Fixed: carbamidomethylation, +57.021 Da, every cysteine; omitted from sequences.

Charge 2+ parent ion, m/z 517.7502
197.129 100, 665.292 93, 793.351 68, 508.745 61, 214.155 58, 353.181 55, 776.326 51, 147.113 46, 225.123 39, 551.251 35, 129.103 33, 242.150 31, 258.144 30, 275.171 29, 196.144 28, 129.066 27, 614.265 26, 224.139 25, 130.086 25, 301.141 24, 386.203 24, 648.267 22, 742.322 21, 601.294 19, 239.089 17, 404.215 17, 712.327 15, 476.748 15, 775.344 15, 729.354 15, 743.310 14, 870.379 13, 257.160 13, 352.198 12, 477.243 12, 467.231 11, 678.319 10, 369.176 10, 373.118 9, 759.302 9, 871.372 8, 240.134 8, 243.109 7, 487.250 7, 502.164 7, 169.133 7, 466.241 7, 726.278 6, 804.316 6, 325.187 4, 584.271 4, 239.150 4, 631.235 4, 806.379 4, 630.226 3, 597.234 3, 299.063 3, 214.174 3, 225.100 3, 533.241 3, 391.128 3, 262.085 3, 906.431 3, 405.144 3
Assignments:
129.103	y1-H2O
130.086	y1-NH3
147.113	y1
214.155	a2
224.139	b2-H2O
225.123	b2-NH3
242.150	b2
243.109	internal-QN
257.160	y2-H2O
258.144	y2-NH3
262.085	internal-NM[Oxidation]
275.171	y2
352.198	b3-H2O
353.181	b3-NH3
373.118	internal-NM[Oxidation]E-H2O
386.203	y3-H2O
391.128	internal-NM[Oxidation]E
404.215	y3
405.144	internal-M[Oxidation]EQ
466.241	b4-H2O
487.250	y4-CH4SO
508.745	parent-H2O^2
533.241	y4-H2O
551.251	y4
601.294	y5-CH4SO
614.265	b5-NH3
648.267	y5-NH3
665.292	y5
729.354	y6-CH4SO
742.322	b6-H2O
743.310	b6-NH3
775.344	y6-H2O
776.326	y6-NH3
793.351	y6
870.379	b7-H2O
906.431	y7
Best hit: QIQNM[Oxidation]EQK (99%)
Mods: oxidation on M5 | Chemical formula: C41H71N13O16S | Monoisotopic mass: 1033.4862 Da | Error: -0.4 ppm | Share of listed intensity explained: 72% | Bond coverage: 7 of 7 | Taxon: Homo sapiens | Observed mass: 1033.486 Da | Stretches of unproven order: none

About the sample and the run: Species of origin: Homo sapiens. Digestion: trypsin. Precursors were fragmented using HCD.